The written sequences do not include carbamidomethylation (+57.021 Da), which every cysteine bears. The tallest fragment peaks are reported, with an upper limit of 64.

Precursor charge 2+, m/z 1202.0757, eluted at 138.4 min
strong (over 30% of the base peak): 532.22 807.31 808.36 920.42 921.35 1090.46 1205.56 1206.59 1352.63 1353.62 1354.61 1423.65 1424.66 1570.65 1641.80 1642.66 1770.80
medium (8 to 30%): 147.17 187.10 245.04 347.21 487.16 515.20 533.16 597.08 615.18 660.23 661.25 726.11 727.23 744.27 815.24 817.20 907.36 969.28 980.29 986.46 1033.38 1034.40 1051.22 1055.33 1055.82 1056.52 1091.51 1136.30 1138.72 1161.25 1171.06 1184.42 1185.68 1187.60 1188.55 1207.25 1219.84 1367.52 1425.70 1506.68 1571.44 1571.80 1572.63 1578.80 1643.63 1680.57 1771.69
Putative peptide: SVDETTQ(deam)AM(ox)AFDGIIFQGQSLK (90%)
Monoisotopic mass: 2402.1312 Da | Precursor error: +2.4 ppm | Taxon: Mus musculus | Observed mass: 2402.137 Da
Fragment ions: [(147.17, "y1"), (347.21, "y3"), (532.22, "y5"), (660.23, "y6"), (807.31, "y7"), (920.42, "y8"), (1090.46, "y10"), (1205.56, "y11"), (1352.63, "y12"), (1423.65, "y13"), (1570.65, "y14"), (1641.80, "y15"), (1770.80, "y16"), (187.10, "b2"), (980.29, "b9"), (1051.22, "b10"), (515.20, "y5-NH3"), (1187.60, "y11-H2O"), (1188.55, "y11-NH3"), (615.18, "b6-H2O"), (744.27, "b7-H2O"), (815.24, "b8-H2O"), (1034.40, "b10-NH3"), (1033.38, "b10-H2O or y9"), (533.16, "y5 isotope"), (808.36, "y7 isotope"), (921.35, "y8 isotope"), (1091.51, "y10 isotope"), (1206.59, "y11 isotope"), (1353.62, "y12 isotope"), (1771.69, "y16 isotope")]

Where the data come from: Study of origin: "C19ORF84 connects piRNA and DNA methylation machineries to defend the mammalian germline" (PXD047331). The sample was taken from Mus musculus. The proteins were cleaved with trypsin. Acquired on Orbitrap Fusion Lumos with HCD. MS2 resolution: low (0.5 m/z tolerance).